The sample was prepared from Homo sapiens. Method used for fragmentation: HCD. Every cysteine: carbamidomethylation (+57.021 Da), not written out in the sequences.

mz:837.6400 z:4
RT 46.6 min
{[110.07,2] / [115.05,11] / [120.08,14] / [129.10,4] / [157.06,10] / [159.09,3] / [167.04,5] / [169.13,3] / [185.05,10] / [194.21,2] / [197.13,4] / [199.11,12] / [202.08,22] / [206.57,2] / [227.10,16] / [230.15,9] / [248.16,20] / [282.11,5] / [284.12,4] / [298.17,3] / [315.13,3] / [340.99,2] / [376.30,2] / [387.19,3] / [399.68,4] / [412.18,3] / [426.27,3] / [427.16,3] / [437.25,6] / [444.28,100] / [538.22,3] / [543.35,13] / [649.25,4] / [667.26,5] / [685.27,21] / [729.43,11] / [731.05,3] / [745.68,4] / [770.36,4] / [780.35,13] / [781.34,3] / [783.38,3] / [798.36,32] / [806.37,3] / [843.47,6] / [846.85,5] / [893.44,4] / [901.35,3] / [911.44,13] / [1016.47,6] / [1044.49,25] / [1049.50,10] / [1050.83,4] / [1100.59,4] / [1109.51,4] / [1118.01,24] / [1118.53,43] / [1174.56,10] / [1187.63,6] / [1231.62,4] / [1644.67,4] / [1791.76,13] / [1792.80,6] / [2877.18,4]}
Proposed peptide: SNPEGGAGSELIFGGYDHSHFSGSLNWVPVTK selected as M+1
Conf.: 0.80
Lower-ranked matches: SN(deam)PEGGAGSELIFGGYDHSHFSGSLNWVPVTK, 0.05
From protein: Cathepsin E (CTSE, P14091); Protein positions: 221-252; Observed mass: 3346.531 Da (M+1 peak)
Interpreted peaks (best match):
m/z 444.28: y4
m/z 1118.53: y20^2 isotope
m/z 1044.49: y19^2
m/z 1118.01: y20^2
m/z 202.08: b2
m/z 248.16: y2
m/z 227.10: int. PE
m/z 120.08: immonium F
m/z 543.35: y5
m/z 199.11: int. PE-CO
m/z 115.05: int. GG
m/z 729.43: y6
m/z 185.05: b2-NH3
m/z 1174.56: y21^2
m/z 230.15: y2-H2O
m/z 843.47: y7
m/z 1187.63: y11
m/z 282.11: b3-NH3
m/z 129.10: y1-H2O
m/z 1109.51: y20-NH3^2
m/z 284.12: int. PEG
m/z 745.68: y20^3
m/z 197.13: int. VP
m/z 1100.59: y10
m/z 298.17: int. PVT
m/z 412.18: int. PEGGA
m/z 783.38: y21^3
m/z 159.09: immonium W
m/z 426.27: y4-H2O
m/z 315.13: int. EGGA
m/z 387.19: int. GSEL
m/z 169.13: int. VP-CO
m/z 110.07: immonium H